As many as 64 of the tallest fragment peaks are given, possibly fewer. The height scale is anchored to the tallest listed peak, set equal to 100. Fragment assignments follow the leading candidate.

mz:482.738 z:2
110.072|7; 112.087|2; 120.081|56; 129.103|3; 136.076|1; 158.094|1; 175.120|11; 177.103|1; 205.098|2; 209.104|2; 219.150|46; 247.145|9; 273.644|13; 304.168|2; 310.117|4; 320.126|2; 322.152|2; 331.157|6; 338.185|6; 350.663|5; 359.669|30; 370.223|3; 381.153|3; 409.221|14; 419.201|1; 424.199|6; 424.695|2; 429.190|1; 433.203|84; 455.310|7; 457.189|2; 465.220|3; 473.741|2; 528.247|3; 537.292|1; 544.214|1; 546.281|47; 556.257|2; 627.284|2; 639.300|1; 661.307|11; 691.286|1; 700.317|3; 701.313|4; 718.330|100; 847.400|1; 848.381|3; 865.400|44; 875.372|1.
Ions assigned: 110.072 imm H, 112.087 imm R-NH3, 120.081 imm F, 136.076 imm Y, 158.094 y1-NH3, 175.120 y1, 177.103 internal FG-CO, 205.098 internal FG, 209.104 internal HA, 219.150 a2, 247.145 b2, 273.644 y4 2+, 304.168 b3, 310.117 internal GDH, 320.126 internal FGD, 322.152 y5-H2O 2+, 331.157 y5 2+, 338.185 y2, 350.663 y6-H2O 2+, 359.669 y6 2+, 381.153 internal GDHA, 409.221 y3, 424.199 y7-H2O 2+, 433.203 y7 2+, 457.189 internal FGDH, 546.281 y4, 556.257 b5, 661.307 y5, 700.317 y6-H2O, 718.330 y6, 848.381 y7-NH3, 865.400 y7
Candidates: {"VFGDHAYR": "confident"}
PTMs: none | Intensity explained: 93% | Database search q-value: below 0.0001 | From protein: 3-oxoacyl-[acyl-carrier-protein] synthase 2 (SAMN02745219_01232, A0A1M6EKQ5) | Observed mass: 963.461 Da

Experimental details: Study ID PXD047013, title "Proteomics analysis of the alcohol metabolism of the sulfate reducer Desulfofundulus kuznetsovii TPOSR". The biological source of the sample is Desulfofundulus sp. TPOSR. Sample conditions: strain: TPOSR (DSM 110707); genome: GCF_011393055.1; material: cells; treatment: lactate (20 mM) as electron donor; time: mid-exponential phase. The digestion used trypsin. MS instrument: Orbitrap Exploris 480 | fragmentation: HCD.